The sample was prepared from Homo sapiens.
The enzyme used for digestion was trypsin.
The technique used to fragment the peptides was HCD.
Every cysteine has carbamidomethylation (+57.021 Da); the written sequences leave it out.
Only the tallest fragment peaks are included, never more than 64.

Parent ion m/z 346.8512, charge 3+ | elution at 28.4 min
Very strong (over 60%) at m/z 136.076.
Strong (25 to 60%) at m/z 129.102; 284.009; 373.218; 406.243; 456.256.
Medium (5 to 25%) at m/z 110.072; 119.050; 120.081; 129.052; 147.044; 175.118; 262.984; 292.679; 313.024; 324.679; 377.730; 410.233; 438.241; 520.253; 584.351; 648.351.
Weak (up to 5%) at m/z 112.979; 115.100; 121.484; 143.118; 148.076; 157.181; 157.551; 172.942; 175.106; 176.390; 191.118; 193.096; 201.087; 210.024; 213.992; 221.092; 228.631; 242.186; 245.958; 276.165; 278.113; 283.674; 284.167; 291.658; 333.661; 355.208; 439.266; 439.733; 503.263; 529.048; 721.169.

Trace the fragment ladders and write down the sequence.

The precursor's neutral mass is 1037.532 Da, given m/z 346.8512 and charge 3+.

y series, read from the C-terminus, beginning at water plus a proton (19.018):
y1 175.118: +156.100 = R
y2 276.165: +101.047 = T
y3 373.218: +97.053 = P
y4 520.253: +147.035 = M(+15.99)
y5 648.351: +128.098 = K
Last y ion to MH+: 390.19 = an open gap

b series, N-terminal residue first, counted from a proton (1.007):
b2 221.092: +220.085 = a gap that could be G + Y
b3 278.113: +57.021 = G

Between the cleavages of b 278.113 and y 648.351, by the precursor mass: 113.08 = L/I

Partial sequence: <gap 220.085>GLKM(+15.99)PTR. L stands for leucine or isoleucine, which have the same mass.

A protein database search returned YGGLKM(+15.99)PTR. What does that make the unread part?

Gap 220.085 -> YG (220.085)
Peptide mass: 1037.533 Da (calculated).

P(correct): 0.99
Ions assigned:
- imm(Y), 136.076
- y4-64, 456.256
- y3, 373.218
- y8-64(2+), 406.243
- y5-64, 584.351
- y4, 520.253
- y1, 175.118
- y8(2+), 438.241
- y5-64(2+), 292.679
- y5(2+), 324.679
- y5, 648.351
- b2, 221.092
- y3-18, 355.208
- b3, 278.113
- y2, 276.165
- a2, 193.096